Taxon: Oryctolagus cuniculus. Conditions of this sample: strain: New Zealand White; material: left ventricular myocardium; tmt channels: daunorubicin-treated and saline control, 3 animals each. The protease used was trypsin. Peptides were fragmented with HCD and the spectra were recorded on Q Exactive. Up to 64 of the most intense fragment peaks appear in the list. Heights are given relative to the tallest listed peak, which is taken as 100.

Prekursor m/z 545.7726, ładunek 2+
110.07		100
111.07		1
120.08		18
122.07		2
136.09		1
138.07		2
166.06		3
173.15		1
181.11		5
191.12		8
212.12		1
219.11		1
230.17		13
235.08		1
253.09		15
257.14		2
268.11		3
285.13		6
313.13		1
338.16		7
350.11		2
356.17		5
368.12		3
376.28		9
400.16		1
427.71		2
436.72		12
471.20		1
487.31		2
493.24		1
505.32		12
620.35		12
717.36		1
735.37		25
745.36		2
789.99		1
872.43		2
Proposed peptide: AFHDDEK[TMT6plex]
Confidence in the match: 0.98
Runners-up: none
Mods: a TMT 6/10/11-plex tag on K7; Calculated monoisotopic mass: 1089.5294 Da; Precursor mass error: +1.2 ppm; Share of listed intensity explained: 90%; From protein: Albumin (ALB, P49065); Protein positions: 150-156; Taxon: Oryctolagus cuniculus; Observed mass: 1089.531 Da; Order not shown by the fragments: A1-F2
Peak labels: 376.28 [y1], 505.32 [y2], 620.35 [y3], 735.37 [y4], 872.43 [y5], 436.72 [y5(2+)], 219.11 [b2], 356.17 [b3], 471.20 [b4], 487.31 [y2-H2O], 717.36 [y4-H2O], 427.71 [y5-H2O(2+)], 338.16 [b3-H2O], 191.12 [a2], 253.09 [HD internal], 257.14 [FH-CO internal], 285.13 [FH internal], 368.12 [HDD internal], 400.16 [FHD internal], 110.07 [immonium H], 120.08 [immonium F], 230.17 [intact tag]